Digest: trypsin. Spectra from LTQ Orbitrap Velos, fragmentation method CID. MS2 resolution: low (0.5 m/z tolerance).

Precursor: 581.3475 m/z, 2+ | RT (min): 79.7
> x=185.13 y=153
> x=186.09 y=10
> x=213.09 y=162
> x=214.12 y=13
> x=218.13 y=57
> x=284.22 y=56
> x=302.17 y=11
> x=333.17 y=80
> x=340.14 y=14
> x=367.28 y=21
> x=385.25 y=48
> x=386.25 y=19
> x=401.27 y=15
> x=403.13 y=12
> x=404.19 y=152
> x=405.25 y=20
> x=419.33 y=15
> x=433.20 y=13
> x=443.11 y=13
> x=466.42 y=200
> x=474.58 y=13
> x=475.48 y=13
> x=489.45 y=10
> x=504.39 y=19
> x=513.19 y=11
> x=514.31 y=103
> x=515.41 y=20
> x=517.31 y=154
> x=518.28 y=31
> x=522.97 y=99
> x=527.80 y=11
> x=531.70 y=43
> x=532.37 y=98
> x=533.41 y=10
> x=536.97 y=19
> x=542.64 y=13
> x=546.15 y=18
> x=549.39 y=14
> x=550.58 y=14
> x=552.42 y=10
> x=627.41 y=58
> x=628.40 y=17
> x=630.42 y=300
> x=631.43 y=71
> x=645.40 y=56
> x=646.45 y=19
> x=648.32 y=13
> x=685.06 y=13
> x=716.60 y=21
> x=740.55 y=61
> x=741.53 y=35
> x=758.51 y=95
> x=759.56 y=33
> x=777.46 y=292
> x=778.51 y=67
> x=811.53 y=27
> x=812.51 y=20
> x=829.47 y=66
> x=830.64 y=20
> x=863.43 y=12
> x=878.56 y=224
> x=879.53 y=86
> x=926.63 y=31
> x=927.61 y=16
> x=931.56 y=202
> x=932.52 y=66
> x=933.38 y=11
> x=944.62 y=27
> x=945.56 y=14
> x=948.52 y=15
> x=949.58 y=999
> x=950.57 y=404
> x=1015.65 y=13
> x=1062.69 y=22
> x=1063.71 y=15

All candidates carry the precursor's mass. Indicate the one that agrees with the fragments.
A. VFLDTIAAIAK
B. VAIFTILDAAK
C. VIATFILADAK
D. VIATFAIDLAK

Answer: C
Ion matches (b and y): 7 for A, 13 for B, 20 for C and 15 for D.

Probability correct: 99%
Peak assignments: 218.13 y2, 333.17 y3, 404.19 y4, 517.31 y5, 630.42 y6, 777.46 y7, 878.56 y8, 949.58 y9, 1062.69 y10, 213.09 b2, 284.22 b3, 385.25 b4, 532.37 b5, 645.40 b6, 758.51 b7, 829.47 b8, 944.62 b9, 931.56 y9-H2O, 466.42 y9-H2O^2, 522.97 y10-H2O^2, 367.28 b4-H2O, 514.31 b5-H2O, 627.41 b6-H2O, 740.55 b7-H2O, 811.53 b8-H2O, 926.63 b9-H2O, 185.13 a2, 405.25 y4+i, 515.41 b5-H2O+i, 518.28 y5+i, 533.41 b5+i, 628.40 b6-H2O+i, 631.43 y6+i, 646.45 b6+i, 741.53 b7-H2O+i, 778.51 y7+i, 830.64 b8+i, 879.53 y8+i, 927.61 b9-H2O+i, 945.56 b9+i, 950.57 y9+i, 1063.71 y10+i